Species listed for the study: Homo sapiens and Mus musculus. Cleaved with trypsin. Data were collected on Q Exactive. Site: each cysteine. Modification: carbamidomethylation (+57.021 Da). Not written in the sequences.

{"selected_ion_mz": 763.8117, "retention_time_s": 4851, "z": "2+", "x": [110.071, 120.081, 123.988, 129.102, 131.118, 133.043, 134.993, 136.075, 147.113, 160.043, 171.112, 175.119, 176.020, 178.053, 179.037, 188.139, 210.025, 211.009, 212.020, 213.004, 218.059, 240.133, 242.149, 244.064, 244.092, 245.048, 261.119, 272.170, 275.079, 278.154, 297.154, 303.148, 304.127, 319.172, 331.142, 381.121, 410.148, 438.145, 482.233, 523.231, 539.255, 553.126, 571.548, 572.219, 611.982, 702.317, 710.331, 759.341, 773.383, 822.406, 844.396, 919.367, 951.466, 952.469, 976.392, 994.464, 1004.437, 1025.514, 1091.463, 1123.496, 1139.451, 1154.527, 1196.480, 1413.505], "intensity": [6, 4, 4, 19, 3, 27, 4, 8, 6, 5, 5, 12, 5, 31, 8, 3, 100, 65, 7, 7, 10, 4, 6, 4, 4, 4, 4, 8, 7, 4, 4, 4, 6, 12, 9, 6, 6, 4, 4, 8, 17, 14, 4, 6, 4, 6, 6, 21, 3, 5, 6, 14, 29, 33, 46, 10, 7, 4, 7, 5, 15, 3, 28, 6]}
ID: LGCGYGYGCGYGSR
Chance of being right: 99%
PTMs: only the fixed ones
Formula: C64H91N19O21S2
Monoisotopic mass: 1525.6078 Da
Error: +0.7 ppm
Intensity explained: 29%
Backbone bonds with an ion: 9 of 13
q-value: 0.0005
Peak identities: immonium C(cam) = 133.043, immonium Y = 136.075, b2+ = 171.112, y1+ = 175.119, int. GCG = 275.079, a3+ = 303.148, y3+ = 319.172, b3+ = 331.142, int. CGY = 381.121, int. GCGY = 438.145, y4+ = 482.233, y5+ = 539.255, y8+ = 919.367, y9+ = 976.392, y10+ = 1139.451, y11+ = 1196.480